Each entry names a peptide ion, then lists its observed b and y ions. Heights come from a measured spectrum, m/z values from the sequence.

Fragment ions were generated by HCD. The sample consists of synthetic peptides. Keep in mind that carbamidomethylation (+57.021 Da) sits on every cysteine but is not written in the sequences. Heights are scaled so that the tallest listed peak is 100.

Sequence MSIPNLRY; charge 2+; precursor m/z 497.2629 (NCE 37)
182.081 / 13 <y1>
219.080 / 9 <b2>
331.685 / 30 <y5^2+>
338.182 / 9 <y2>
451.266 / 20 <y3>
565.309 / 37 <y4>
662.362 / 100 <y5>

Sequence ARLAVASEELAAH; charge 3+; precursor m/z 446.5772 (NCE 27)
156.077 / 79 <y1>
206.121 / 8 <y4^2+>
227.114 / 50 <y2>
256.171 / 4 <b5^2+>
291.690 / 7 <b6^2+>
298.151 / 54 <y3>
335.206 / 4 <b7^2+>
378.680 / 11 <y7^2+>
411.235 / 59 <y4>
412.267 / 39 <b4>
511.335 / 100 <b5>
540.278 / 71 <y5>
582.372 / 93 <b6>
669.320 / 15 <y6>
756.352 / 38 <y7>
798.447 / 31 <b8>
827.389 / 7 <y8>
927.489 / 24 <b9>

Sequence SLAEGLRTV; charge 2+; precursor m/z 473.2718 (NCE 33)
201.123 / 39 <b2>
219.134 / 2 <y2>
272.160 / 8 <b3>
375.235 / 4 <y3>
488.319 / 4 <y4>
545.341 / 49 <y5>
674.383 / 37 <y6>
727.410 / 4 <b7>
745.420 / 100 <y7>

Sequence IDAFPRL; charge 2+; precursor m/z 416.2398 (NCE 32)
229.118 / 31 <b2>
300.155 / 7 <b3>
385.256 / 31 <y3>
532.324 / 20 <y4>
603.361 / 100 <y5>
700.378 / 4 <b6>
718.388 / 100 <y6>

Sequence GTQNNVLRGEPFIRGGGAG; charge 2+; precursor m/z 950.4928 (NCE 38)
147.076 / 10 <y2>
159.076 / 8 <b2>
204.098 / 5 <y3>
287.135 / 5 <b3>
318.141 / 3 <y5>
401.178 / 8 <b4>
474.242 / 15 <y6>
515.221 / 8 <b5>
535.273 / 5 <b10^2+>
587.310 / 10 <y12^2+>
614.289 / 8 <b6>
643.852 / 5 <y13^2+>
693.386 / 8 <y14^2+>
734.394 / 8 <y8>
750.408 / 8 <y15^2+>
791.926 / 15 <b14^2+>
831.447 / 100 <y9>
877.458 / 5 <b17^2+>
883.474 / 18 <b8>
921.982 / 10 <y18^2+>
940.496 / 5 <b9>
960.490 / 13 <y10>
1017.511 / 59 <y11>
1069.538 / 46 <b10>
1286.696 / 8 <y13>
1313.660 / 15 <b12>
1426.744 / 8 <b13>